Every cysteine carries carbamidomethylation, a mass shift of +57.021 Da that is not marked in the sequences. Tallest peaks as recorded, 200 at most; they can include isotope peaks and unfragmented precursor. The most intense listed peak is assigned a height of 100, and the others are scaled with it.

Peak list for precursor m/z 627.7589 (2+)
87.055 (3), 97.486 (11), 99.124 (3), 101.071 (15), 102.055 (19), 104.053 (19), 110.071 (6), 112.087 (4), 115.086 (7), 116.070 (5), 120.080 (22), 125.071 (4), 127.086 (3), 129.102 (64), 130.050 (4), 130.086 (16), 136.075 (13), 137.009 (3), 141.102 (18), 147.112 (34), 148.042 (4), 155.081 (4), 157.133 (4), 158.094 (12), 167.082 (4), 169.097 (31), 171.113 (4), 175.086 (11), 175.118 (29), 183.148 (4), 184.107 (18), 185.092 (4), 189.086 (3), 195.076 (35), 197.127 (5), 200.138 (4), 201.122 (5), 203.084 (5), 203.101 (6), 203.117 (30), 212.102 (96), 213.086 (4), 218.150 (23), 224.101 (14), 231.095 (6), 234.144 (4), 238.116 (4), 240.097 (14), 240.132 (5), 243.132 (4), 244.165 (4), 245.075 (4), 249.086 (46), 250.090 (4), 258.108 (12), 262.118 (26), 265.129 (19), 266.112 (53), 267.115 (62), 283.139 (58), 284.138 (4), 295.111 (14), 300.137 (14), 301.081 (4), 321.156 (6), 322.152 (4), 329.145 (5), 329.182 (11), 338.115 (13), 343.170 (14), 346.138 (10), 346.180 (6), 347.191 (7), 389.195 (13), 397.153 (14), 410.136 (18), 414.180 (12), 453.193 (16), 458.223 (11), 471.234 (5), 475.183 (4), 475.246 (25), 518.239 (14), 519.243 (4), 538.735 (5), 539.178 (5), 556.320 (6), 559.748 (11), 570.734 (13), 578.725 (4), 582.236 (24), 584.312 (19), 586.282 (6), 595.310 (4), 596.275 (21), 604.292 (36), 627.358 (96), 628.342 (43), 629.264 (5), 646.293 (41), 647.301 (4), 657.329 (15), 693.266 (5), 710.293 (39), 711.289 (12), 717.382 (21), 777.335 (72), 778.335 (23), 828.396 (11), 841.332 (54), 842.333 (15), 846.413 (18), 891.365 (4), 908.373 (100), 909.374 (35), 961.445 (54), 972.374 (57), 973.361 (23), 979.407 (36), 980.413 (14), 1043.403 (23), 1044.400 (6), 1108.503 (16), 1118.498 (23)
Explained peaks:
y1 +R 175.118
y2 +M(ox) 322.152
y3 +M 453.193
y4 +E 582.236
y5 +Q 710.293
y6 +M 841.332
y7 +M 972.374
y8 +A 1043.403
y9(2+) +P 570.734
b2 +NP 212.102
b3 +A 283.139
b4 +M 414.180
y1-17 158.094
y3-64 389.195
y4-64 518.239
y5-64 646.293
y5-17 693.266
y6-64 777.335
y7-64 908.373
y8-64 979.407
y9-64(2+) 538.735
b2-17 195.076
b3-18 265.129
b3-17 266.112
b4-17 397.153
a1 87.055
a2 184.107
internal-PAM 300.137
imm(Q) 101.071
imm(E) 102.055
imm(M) 104.053
imm(R-17) 112.087
y4-64 M+1 519.243
y5-64 M+1 647.301
y6-64 M+1 778.335
y6 M+1 842.333
y7-64 M+1 909.374
y8-64 M+1 980.413
y8 M+1 1044.400
Candidate peptides: {"NPAMMQEMM(ox)R": "90%", "NPAMMQEM(ox)MR": "10%"}
Localization is not certain.
PTMs: oxidation on M9
Elemental formula: C48H83N15O16S4
Calculated mass: 1253.5025 Da
Mass error: +0.6 ppm
Share of listed intensity explained: 47%
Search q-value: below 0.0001
Precursor neutral mass: 1253.503 Da
Apparently also in the isolation window: M(ox)FDELEQEAK (2+), giving y1 147.112, y2 218.150, b2 295.111, y3 347.191, b3 410.136, y4 475.246, b4 539.178, y5 604.292, y7 846.413, y8 961.445

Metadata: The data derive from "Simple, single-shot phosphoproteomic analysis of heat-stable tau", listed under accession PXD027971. The study's record names Macaca mulatta and Rattus norvegicus. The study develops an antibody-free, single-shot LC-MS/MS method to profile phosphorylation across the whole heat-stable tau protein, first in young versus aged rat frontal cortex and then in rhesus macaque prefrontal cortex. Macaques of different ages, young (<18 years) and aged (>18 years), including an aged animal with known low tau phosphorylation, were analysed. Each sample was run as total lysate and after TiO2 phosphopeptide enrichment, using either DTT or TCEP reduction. The proteins had been digested by trypsin. The instrument was Q Exactive.